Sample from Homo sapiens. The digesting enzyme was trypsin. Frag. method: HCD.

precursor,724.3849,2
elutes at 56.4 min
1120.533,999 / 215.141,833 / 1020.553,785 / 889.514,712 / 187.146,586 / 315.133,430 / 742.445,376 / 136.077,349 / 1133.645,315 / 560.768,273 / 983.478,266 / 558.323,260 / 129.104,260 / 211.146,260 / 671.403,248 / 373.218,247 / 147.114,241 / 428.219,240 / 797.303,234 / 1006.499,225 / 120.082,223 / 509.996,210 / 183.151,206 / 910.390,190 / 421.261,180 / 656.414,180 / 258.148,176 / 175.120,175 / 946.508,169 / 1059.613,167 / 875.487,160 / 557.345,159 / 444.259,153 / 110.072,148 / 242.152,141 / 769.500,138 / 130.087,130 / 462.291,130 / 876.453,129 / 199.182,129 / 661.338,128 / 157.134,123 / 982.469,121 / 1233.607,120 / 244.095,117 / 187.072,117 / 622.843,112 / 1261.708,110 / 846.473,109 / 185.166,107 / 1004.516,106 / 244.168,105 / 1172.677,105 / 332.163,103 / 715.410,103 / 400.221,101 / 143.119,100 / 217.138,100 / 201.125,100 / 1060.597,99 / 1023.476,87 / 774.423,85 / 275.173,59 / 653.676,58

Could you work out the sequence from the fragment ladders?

The uncharged mass of the precursor at m/z 724.3849 (2+) is 1446.755 Da.

Stepping through the y ions from the C-terminus, beginning from water plus a proton (19.018):
y1 175.120: +156.102 = R
y3 421.261: +246.141 = possibly F + V (order not shown)
y4 558.323: +137.062 = H
y5 671.403: +113.080 = L/I
y6 742.445: +71.042 = A
y7 889.514: +147.069 = F
y8 1020.553: +131.039 = M
y9 1133.645: +113.092 = L/I
y10 1261.708: +128.063 = Q
The gap from the last y ion to the whole peptide (MH+) is 186.05, which corresponds to possibly A + D, or E + G (order not shown)

For the b series, read from the N-terminus and start from a proton (1.007):
b? 187.072: +186.065 = possibly W, or A + D, or E + G (order not shown)
b? 315.133: +128.061 = Q
b? 428.219: +113.086 = L/I

What the steps support is {186.065}QLMFALH{246.141}R; they leave the rest open. Read L as L or I.

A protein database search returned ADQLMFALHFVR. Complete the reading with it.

186.065 Da is AD, whose residues add up to 186.064.
246.141 Da is FV, whose residues add up to 246.137.
The whole peptide comes to 1446.744 Da, against 1446.755 measured.

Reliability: near certain
Matched peaks: 110.072 = immonium H, 120.082 = immonium F, 175.120 = y1, 187.072 = b2, 315.133 = b3, 400.221 = a4, 421.261 = y3, 428.219 = b4, 558.323 = y4, 622.843 = y10-NH3++, 671.403 = y5, 742.445 = y6, 889.514 = y7, 1020.553 = y8, 1133.645 = y9, 1261.708 = y10